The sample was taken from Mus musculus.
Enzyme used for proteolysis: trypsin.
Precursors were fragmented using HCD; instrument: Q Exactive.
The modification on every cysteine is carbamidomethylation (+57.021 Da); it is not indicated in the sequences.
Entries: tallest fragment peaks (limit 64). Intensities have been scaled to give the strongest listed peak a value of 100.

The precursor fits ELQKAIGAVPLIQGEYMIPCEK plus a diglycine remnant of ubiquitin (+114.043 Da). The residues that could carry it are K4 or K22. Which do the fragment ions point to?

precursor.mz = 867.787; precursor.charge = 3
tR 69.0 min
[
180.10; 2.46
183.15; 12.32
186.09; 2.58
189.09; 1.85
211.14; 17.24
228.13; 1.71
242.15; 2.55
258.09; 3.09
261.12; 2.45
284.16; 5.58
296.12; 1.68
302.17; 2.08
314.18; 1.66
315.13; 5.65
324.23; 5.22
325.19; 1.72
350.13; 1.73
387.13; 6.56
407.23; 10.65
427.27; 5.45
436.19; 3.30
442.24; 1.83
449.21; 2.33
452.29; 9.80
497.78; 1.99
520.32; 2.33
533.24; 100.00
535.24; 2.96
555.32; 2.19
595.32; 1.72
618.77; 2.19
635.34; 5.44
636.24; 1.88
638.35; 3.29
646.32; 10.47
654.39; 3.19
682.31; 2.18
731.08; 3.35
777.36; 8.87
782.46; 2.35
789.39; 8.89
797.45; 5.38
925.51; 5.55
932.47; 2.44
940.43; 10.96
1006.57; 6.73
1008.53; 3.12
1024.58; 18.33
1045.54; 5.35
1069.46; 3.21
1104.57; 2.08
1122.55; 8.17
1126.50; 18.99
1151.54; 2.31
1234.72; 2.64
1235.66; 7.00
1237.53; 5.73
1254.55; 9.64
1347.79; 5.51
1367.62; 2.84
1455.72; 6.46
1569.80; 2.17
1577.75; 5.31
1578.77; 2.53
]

The modification resides on K4; written in full, ELQK[GG]AIGAVPLIQGEYMIPCEK. Fits K4, not K22: y4 at 533.24, b9 at 1024.58 and y9 at 1126.50.

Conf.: 99%
Assignments: y3 (436.19) | y4 (533.24) | y5 (646.32) | y6 (777.36) | y7 (940.43) | y8 (1069.46) | y8++ (535.24) | y9 (1126.50) | y10 (1254.55) | y11 (1367.62) | y13 (1577.75) | y13++ (789.39) | b6 (797.45) | b8 (925.51) | b9 (1024.58) | b11 (1234.72) | b12 (1347.79) | y10-NH3 (1237.53) | y10-H2O++ (618.77) | b4-H2O (595.32) | b9-H2O (1006.57) | int. PL-CO (183.15) | int. QG (186.09) | int. PL (211.14) | int. GAV (228.13) | int. LQ (242.15) | int. PC (258.09) | int. K[GG]A (314.18) | int. QGE (315.13) | int. PLI (324.23) | int. GAVP (325.19) | int. GEY (350.13) | int. PCE (387.13) | int. K[GG]AI (427.27) | int. QK[GG]A (442.24) | int. PLIQ (452.29) | int. LQK[GG]A (555.32) | int. PLIQGE (638.35)